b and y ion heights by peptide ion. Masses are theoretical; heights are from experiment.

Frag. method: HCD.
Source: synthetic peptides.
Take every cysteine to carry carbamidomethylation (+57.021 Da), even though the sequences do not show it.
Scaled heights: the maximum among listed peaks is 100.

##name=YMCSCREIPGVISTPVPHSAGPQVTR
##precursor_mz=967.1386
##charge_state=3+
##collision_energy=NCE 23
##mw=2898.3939
m/z	intensidad	asignación
175.119	5	y1
276.167	2	y2
455.142	2	b3
476.752	6	y9++
494.178	2	b7++
525.278	100	y10++
550.720	2	b8++
599.246	2	b9++
600.346	4	y5
623.339	47	y12++
627.757	7	b10++
657.368	12	y6
673.862	9	y13++
677.291	30	b11++
717.378	10	y14++
728.405	10	y7
733.833	12	b12++
773.920	6	y15++
777.349	5	b13++
815.437	23	y8
827.873	4	b14++
876.399	3	b15++
900.492	14	y18++
925.934	6	b16++
952.496	12	y9
987.348	3	b7
1042.989	4	b18++
1049.549	82	y10
1086.505	3	b19++
1100.432	43	b8
1122.024	4	b20++
1148.617	6	y11
1245.670	48	y12
1254.506	2	b10
1346.718	5	y13
1353.575	9	b11
1433.750	9	y14
1466.659	8	b12
1546.834	4	y15
1654.739	12	b14
1850.860	9	b16
//

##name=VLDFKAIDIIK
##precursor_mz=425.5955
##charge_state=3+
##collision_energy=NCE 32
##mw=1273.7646
m/z	intensidad	asignación
147.113	67	y1
213.160	20	b2
260.197	39	y2
328.187	7	b3
373.281	23	y3
400.766	31	y7++
474.300	42	y8++
488.308	23	y4
531.813	29	y9++
588.355	23	y10++
601.392	27	y5
672.429	100	y6
800.524	33	y7
902.498	2	b8
947.592	8	y8
1062.619	3	y9
//

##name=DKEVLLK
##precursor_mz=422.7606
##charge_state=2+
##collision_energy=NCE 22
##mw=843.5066
m/z	intensidad	asignación
147.113	49	y1
244.129	18	b2
260.197	24	y2
365.247	96	y6++
373.172	10	b3
373.281	12	y3
472.240	7	b4
472.349	23	y4
585.324	23	b5
601.392	100	y5
698.408	29	b6
//

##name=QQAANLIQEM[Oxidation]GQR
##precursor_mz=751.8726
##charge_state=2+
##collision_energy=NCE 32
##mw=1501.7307
m/z	intensidad	asignación
175.119	19	y1
257.124	60	b2
303.178	5	y2
328.162	20	b3
360.199	22	y3
399.199	7	b4
507.234	23	y4
513.242	3	b5
626.326	6	b6
636.277	34	y5
739.410	2	b7
764.336	100	y6
877.420	80	y7
990.504	30	y8
1104.547	40	y9
1175.584	26	y10
1246.621	42	y11
1374.679	1	y12
//

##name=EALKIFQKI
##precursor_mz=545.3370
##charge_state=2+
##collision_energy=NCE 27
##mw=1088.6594
m/z	intensidad	asignación
132.102	21	y1
201.087	60	b2
260.197	100	y2
268.166	8	y4++
314.171	19	b3
388.255	14	y3
388.755	19	y6++
442.266	16	b4
445.297	38	y7++
479.790	62	b8++
480.816	35	y8++
535.324	49	y4
555.350	35	b5
648.408	64	y5
702.419	25	b6
776.503	52	y6
830.477	67	b7
889.587	31	y7
958.572	17	b8
960.624	4	y8
//

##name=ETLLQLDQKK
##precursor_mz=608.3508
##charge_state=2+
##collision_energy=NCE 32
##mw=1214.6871
m/z	intensidad	asignación
147.113	20	y1
231.098	40	b2
275.208	19	y2
316.192	2	y5++
344.182	42	b3
380.222	7	y6++
403.266	34	y3
436.764	31	y7++
457.266	9	b4
493.306	41	y8++
518.293	43	y4
543.830	21	y9++
585.324	6	b5
631.377	83	y5
698.408	3	b6
759.436	100	y6
813.435	2	b7
872.520	97	y7
985.604	36	y8
1069.589	2	b9
1086.652	3	y9
//

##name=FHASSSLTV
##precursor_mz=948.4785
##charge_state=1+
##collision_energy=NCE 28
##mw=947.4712
m/z	intensidad	asignación
285.135	97	b2
356.172	100	b3
443.204	38	b4
530.236	27	b5
617.268	39	b6
664.351	15	y7
730.352	94	b7
801.410	21	y8
831.400	64	b8
//

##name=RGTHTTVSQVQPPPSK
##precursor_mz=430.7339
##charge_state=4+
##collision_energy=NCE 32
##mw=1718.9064
m/z	intensidad	asignación
147.113	11	y1
214.629	2	y4++
226.622	2	b4++
234.145	10	y2
263.155	11	y5++
277.146	8	b5++
327.670	27	b6++
331.198	32	y3
377.204	33	b7++
420.720	31	b8++
428.250	89	y4
452.236	13	b4
484.749	45	b9++
525.303	100	y5
534.283	7	b10++
553.284	5	b5
654.332	11	b6
753.400	10	b7
840.432	10	b8
968.491	12	b9
//

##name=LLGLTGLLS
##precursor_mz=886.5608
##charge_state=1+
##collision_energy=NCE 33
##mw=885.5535
m/z	intensidad	asignación
219.134	9	y2
227.175	27	b2
284.197	71	b3
490.287	10	y5
498.329	26	b5
555.350	100	b6
668.434	44	b7
781.518	8	b8
//